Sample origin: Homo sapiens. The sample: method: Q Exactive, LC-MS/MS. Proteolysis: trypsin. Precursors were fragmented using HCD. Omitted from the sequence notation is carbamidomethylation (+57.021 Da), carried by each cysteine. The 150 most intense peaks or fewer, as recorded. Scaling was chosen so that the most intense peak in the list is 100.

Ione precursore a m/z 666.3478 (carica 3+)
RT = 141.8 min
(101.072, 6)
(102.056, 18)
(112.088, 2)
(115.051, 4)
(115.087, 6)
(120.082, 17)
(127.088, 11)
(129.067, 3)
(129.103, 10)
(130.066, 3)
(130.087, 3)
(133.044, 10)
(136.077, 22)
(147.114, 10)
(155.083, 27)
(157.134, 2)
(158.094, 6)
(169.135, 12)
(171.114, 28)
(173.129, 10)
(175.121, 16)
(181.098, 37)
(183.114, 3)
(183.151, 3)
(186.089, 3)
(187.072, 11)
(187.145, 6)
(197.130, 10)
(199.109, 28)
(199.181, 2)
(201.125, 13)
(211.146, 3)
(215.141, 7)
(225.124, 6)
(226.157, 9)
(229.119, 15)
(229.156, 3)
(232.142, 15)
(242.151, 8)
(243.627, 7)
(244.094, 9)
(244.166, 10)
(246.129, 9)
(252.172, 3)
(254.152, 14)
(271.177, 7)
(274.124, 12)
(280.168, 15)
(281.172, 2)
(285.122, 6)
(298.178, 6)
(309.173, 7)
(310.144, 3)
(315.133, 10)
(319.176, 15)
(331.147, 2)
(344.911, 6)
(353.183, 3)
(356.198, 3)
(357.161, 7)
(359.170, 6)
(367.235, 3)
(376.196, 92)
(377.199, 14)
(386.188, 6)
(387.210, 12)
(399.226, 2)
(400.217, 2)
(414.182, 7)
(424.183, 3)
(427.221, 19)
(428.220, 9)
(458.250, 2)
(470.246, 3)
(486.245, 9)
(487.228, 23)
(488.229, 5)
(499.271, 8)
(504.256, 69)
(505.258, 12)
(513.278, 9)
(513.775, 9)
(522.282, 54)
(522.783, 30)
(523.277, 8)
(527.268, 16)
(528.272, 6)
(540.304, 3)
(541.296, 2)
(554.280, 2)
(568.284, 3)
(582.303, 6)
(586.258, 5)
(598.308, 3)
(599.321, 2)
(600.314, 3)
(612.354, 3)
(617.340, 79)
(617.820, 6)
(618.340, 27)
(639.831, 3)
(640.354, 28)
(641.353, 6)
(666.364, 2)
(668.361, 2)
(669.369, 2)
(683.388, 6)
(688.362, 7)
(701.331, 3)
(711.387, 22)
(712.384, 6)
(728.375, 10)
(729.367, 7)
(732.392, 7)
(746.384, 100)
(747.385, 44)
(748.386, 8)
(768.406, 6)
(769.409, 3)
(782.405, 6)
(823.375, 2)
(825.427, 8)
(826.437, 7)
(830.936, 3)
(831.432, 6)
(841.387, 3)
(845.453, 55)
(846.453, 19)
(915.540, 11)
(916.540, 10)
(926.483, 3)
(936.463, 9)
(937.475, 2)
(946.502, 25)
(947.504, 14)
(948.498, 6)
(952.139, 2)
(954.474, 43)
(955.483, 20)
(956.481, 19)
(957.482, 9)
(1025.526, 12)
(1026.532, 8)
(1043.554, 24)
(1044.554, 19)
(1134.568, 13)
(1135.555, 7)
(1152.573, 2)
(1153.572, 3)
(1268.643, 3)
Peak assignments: 175.121: y1+ +R, 232.142: y2+ +G, 319.176: y3+ +S, 376.196: y4+ +G, 504.256: y5+ +Q, 617.340: y6+ +L, 309.173: y6++, 746.384: y7+ +Q(+0.98), 845.453: y8+ +V, 946.502: y9+ +T, 1043.554: y10+ +P, 522.282: y10++, 155.083: b2+ +GP, 254.152: b3+ +V, 414.182: b4+ +C, 527.268: b5+ +L, 640.354: b6+ +L, 711.387: b7+ +A, 768.406: b8+ +G, 825.427: b9+ +G, 954.474: b10+ +E, 1152.573: b12+ +PT, 158.094: y1-NH3+, 359.170: y4-NH3+, 486.245: y5-H2O+, 487.228: y5-NH3+, 243.627: y5-H2O++, 600.314: y6-NH3+, 728.375: y7-H2O+, 729.367: y7-NH3+, 513.278: y10-H2O++, 1268.643: y13-H2O+, 936.463: b10-H2O+, 1134.568: b12-H2O+, 127.088: a2+, 226.157: a3+, 386.188: a4+, 499.271: a5+, 612.354: a6+, 926.483: a10+, 115.051: internal GG, 129.067: internal AG, 169.135: internal PV-CO, 171.114: internal PT-CO, 173.129: internal TV-CO, 181.098: internal PT-H2O, 183.114: internal TV-H2O, 186.089: internal QG, 187.072: internal GE, 197.130: internal PV, 199.109: internal PT, 201.125: internal TV, 229.119: internal VQ(+0.98), 242.151: internal LQ, 244.094: internal GGE, 246.129: internal CL-CO, 274.124: internal CL, 280.168: internal PTV-H2O, 298.178: internal PTV, 315.133: internal AGGE, 357.161: internal PVC, 387.210: internal CLL, 427.221: internal EPTV, 428.220: internal Q(+0.98)LQG, 470.246: internal PVCL, 540.304: internal PTVQ(+0.98)L, 668.361: internal PTVQ(+0.98)LQ, 101.072: immonium Q, 102.056: immonium E, 112.088: immonium R-NH3, 133.044: immonium C(cam), 281.172: internal PTV-H2O isotope, 377.199: y4+ isotope, 488.229: y5-NH3+ isotope, 505.258: y5+ isotope, 513.775: y10-H2O++ isotope, 522.783: y10++ isotope, 528.272: b5+ isotope, 618.340: y6+ isotope, 641.353: b6+ isotope, 747.385: y7+ isotope, 748.386: y7+ 2nd isotope, 769.409: b8+ isotope, 826.437: b9+ isotope, 846.453: y8+ isotope, 947.504: y9+ isotope, 955.483: b10+ isotope, 956.481: b10+ 2nd isotope, 957.482: b10+ 3rd isotope, 1044.554: y10+ isotope, 1153.572: b12+ isotope
Match: GPVCLLAGGEPTVQ(+0.98)LQGSGR [0.99]
Error: +8.4 ppm
Matched intensity: 82%
Cleavages seen: 18 of 19
Protein match: Glycerate kinase (GLYCTK, Q8IVS8)
Taxon: Homo sapiens
Measured neutral mass: 1996.022 Da
Residues the ladder does not order: G1-P2